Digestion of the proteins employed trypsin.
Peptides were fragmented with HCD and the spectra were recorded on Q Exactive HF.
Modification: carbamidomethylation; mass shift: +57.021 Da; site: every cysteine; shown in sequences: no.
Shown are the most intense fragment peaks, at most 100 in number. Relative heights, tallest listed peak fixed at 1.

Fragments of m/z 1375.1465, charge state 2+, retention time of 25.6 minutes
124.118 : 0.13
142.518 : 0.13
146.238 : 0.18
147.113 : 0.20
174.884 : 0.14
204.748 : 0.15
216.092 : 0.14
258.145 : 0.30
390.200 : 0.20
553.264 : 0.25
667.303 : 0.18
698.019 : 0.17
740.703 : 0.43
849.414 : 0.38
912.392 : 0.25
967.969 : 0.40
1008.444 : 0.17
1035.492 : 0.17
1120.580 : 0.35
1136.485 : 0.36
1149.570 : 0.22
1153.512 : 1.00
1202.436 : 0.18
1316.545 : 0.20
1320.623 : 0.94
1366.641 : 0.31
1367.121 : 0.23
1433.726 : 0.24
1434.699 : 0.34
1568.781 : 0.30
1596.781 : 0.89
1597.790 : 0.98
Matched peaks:
ion	m/z
y1	147.113
y2-H2O	258.145
y3	390.200
y4	553.264
y5	667.303
b8	849.414
y8	912.392
b9	1035.492
y11-NH3	1136.485
y11	1153.512
b12	1320.623
precursor-NH3++	1366.641
b13	1433.726
a14	1568.781
b14	1596.781
b14 iso1	1597.790
Match: [-17.0265]-QRPGQGLEWIGDIYPGSGSTNYNEK [very likely]
Monoisotopic mass: 2748.2780 Da | Mass error: +0.2 ppm | Matched intensity: 66% | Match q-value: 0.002 | Stretches of unproven order: Q1-E8, I10-D12, P15-S17, G18-T20, N23-E24